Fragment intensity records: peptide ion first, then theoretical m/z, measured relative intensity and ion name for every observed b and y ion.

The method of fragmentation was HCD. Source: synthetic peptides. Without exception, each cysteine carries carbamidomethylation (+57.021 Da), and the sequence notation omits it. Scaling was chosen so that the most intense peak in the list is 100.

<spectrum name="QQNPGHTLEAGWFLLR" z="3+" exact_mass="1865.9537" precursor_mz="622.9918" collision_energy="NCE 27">
<mz_array>548.355 791.456 748.904 862.493 991.536 805.926 734.435 401.287 1104.620 257.124 175.119 288.203 1205.668 367.721 671.867 382.178 700.378 274.681 503.241 331.654 371.167 431.750 438.720 869.955 396.232 538.760 567.270 876.432 1133.533 552.814 660.310 662.300 733.844 603.338 1342.727</mz_array>
<intensity_array>100 88 75 71 61 51 39 37 22 20 16 16 15 13 10 9 9 6 6 5 5 5 4 4 3 3 3 3 3 2 2 2 2 1 1</intensity_array>
<label>"y4" "y6" "y13²⁺" "y7" "y8" "y14²⁺" "y5" "y3" "y9" "b2" "y1" "y2" "y10" "y5²⁺" "y11²⁺" "b7²⁺" "y12²⁺" "y4²⁺" "b9²⁺" "b6²⁺" "b3" "y7²⁺" "b8²⁺" "y15²⁺" "y6²⁺" "b10²⁺" "b11²⁺" "b8" "b11" "y9²⁺" "b12²⁺" "b6" "b13²⁺" "y10²⁺" "y11"</label>
</spectrum>

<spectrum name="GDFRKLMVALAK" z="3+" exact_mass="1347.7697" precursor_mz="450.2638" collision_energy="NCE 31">
<mz_array>402.271 501.340 147.113 218.150 632.380 604.320 359.206 331.234 509.779 588.868 424.726 566.321 717.404 173.056 474.260 848.445 515.334 1018.550 316.694 476.225 601.839 745.464 947.513</mz_array>
<intensity_array>100 78 68 68 59 46 43 35 32 32 19 19 19 16 16 14 11 11 8 8 8 8 5</intensity_array>
<label>"y4" "y5" "y1" "y2" "y6" "b5" "b6²⁺" "y3" "b9²⁺" "y10²⁺" "b7²⁺" "b10²⁺" "b6" "b2" "b8²⁺" "b7" "y9²⁺" "b9" "y6²⁺" "b4" "b11²⁺" "y7" "b8"</label>
</spectrum>

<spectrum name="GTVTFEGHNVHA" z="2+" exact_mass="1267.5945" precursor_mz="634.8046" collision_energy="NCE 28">
<mz_array>635.304 506.236 1011.464 910.417 763.348 555.770 590.281 227.114 1042.495 359.193 455.712 440.225 159.076 577.284 606.294 258.145 829.384 326.182 1110.533</mz_array>
<intensity_array>100 26 22 20 15 13 13 11 10 8 7 5 4 4 4 3 3 2 2</intensity_array>
<label>"b6" "y9²⁺" "y9" "y8" "y7" "y10²⁺" "b11²⁺" "y2" "b10" "b4" "y8²⁺" "y4" "b2" "y5" "y11²⁺" "b3" "b8" "y3" "y10"</label>
</spectrum>

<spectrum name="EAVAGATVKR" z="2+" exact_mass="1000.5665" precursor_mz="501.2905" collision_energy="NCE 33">
<mz_array>702.426 631.389 201.087 351.716 401.251 801.494 503.330 175.119 300.155 574.367 316.198 436.769 402.282 303.214 371.193</mz_array>
<intensity_array>100 84 47 25 22 22 17 15 15 11 10 6 5 4 2</intensity_array>
<label>"y7" "y6" "b2" "y7²⁺" "y8²⁺" "y8" "y4" "y1" "b3" "y5" "y6²⁺" "y9²⁺" "y3" "y2" "b4"</label>
</spectrum>

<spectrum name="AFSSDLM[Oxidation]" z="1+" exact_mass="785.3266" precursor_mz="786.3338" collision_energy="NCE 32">
<mz_array>166.053 279.137 219.113 508.204 306.145 481.196 394.164 568.228 621.288 393.177</mz_array>
<intensity_array>100 77 37 17 15 10 9 6 6 2</intensity_array>
<label>"y1" "y2" "b2" "b5" "b3" "y4" "y3" "y5" "b6" "b4"</label>
</spectrum>

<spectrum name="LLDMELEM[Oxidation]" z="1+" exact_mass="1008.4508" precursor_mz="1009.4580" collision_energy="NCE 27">
<mz_array>602.285 715.370 166.053 844.412 408.180 342.202 295.096 473.243 537.222 783.290 668.263 227.175</mz_array>
<intensity_array>100 47 43 41 38 36 29 14 10 9 7 6</intensity_array>
<label>"b5" "b6" "y1" "b7" "y3" "b3" "y2" "b4" "y4" "y6" "y5" "b2"</label>
</spectrum>

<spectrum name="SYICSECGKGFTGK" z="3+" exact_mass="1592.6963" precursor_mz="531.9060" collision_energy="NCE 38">
<mz_array>251.103 615.766 509.272 204.134 854.419 694.388 1070.494 305.182 535.750 147.113 983.461 427.713 637.367 452.250 672.308 1230.524 492.234 364.187 347.698</mz_array>
<intensity_array>100 96 70 66 63 59 57 48 41 39 30 25 15 14 12 10 7 4 2</intensity_array>
<label>"b2" "y11²⁺" "y5" "y2" "y8" "y7" "y10" "y3" "y10²⁺" "y1" "y9" "y8²⁺" "y6" "y4" "y12²⁺" "y11" "y9²⁺" "b3" "y7²⁺"</label>
</spectrum>

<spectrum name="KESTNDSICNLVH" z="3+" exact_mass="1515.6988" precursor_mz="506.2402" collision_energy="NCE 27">
<mz_array>642.303 762.326 156.077 675.294 321.655 482.272 755.387 255.145 378.197 875.411 381.667 368.229 338.151 560.267 842.419 446.225 258.145 345.177 280.637 421.713</mz_array>
<intensity_array>100 58 34 30 22 22 19 15 13 11 9 8 7 7 5 4 3 3 2 2</intensity_array>
<label>"y5" "b7" "y1" "b6" "y5²⁺" "y4" "y6" "y2" "y6²⁺" "b8" "b7²⁺" "y3" "b6²⁺" "b5" "y7" "b4" "b2" "b3" "b5²⁺" "y7²⁺"</label>
</spectrum>

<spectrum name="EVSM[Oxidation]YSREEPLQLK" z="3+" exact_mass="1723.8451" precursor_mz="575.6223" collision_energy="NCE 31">
<mz_array>631.841 748.874 598.392 550.309 147.113 705.358 260.197 229.118 506.793 299.700 388.255 501.340 798.409</mz_array>
<intensity_array>100 96 40 39 22 19 16 10 9 7 5 2 2</intensity_array>
<label>"y10²⁺" "y12²⁺" "y5" "y9²⁺" "y1" "y11²⁺" "y2" "b2" "y8²⁺" "y5²⁺" "y3" "y4" "y13²⁺"</label>
</spectrum>

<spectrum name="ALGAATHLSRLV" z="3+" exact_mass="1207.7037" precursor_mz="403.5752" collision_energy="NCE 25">
<mz_array>512.799 185.128 362.727 587.388 569.341 413.251 474.303 724.446 448.769 484.288 825.494 242.150</mz_array>
<intensity_array>100 10 10 10 9 8 8 8 7 6 3 1</intensity_array>
<label>"y10²⁺" "b2" "y6²⁺" "y5" "y11²⁺" "y7²⁺" "y4" "y6" "y8²⁺" "y9²⁺" "y7" "b3"</label>
</spectrum>

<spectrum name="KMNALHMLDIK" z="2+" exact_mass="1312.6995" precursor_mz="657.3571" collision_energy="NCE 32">
<mz_array>260.197 1054.517 527.762 147.113 756.407 695.366 1185.612 619.348 940.528 375.224 869.491 488.308 558.307 1167.601 826.406 593.310 939.490 584.304 260.143 348.187 413.707 374.186 445.223 470.249</mz_array>
<intensity_array>100 76 65 53 29 18 18 17 14 13 13 12 12 12 11 9 9 8 7 7 7 4 4 4</intensity_array>
<label>"y2" "b9" "b9²⁺" "y1" "y6" "b6" "y10" "y5" "y8" "y3" "y7" "y4" "b5" "b10" "b7" "y10²⁺" "b8" "b10²⁺" "b2" "b6²⁺" "b7²⁺" "b3" "b4" "b8²⁺"</label>
</spectrum>

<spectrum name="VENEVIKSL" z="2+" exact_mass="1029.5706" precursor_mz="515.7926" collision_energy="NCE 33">
<mz_array>347.229 343.161 229.118 460.313 802.467 472.204 219.134 559.381 931.509 688.424 132.102 571.272 684.356 899.483 401.737</mz_array>
<intensity_array>100 99 94 56 56 37 28 27 27 15 13 10 3 3 1</intensity_array>
<label>"y3" "b3" "b2" "y4" "y7" "b4" "y2" "y5" "y8" "y6" "y1" "b5" "b6" "b8" "y7²⁺"</label>
</spectrum>

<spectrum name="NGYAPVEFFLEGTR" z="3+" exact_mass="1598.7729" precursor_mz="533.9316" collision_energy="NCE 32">
<mz_array>462.231 575.315 333.188 335.135 722.383 406.172 731.336 869.452 878.404 175.119 998.494 172.072 503.225 602.293 288.161 597.811 1025.473 361.695 633.330 1097.563 1194.615</mz_array>
<intensity_array>100 91 57 42 41 31 31 22 19 17 16 13 11 10 8 8 5 3 3 3 2</intensity_array>
<label>"y4" "y5" "y3" "b3" "y6" "b4" "b7" "y7" "b8" "y1" "y8" "b2" "b5" "b6" "y5²⁺" "y10²⁺" "b9" "y6²⁺" "y11²⁺" "y9" "y10"</label>
</spectrum>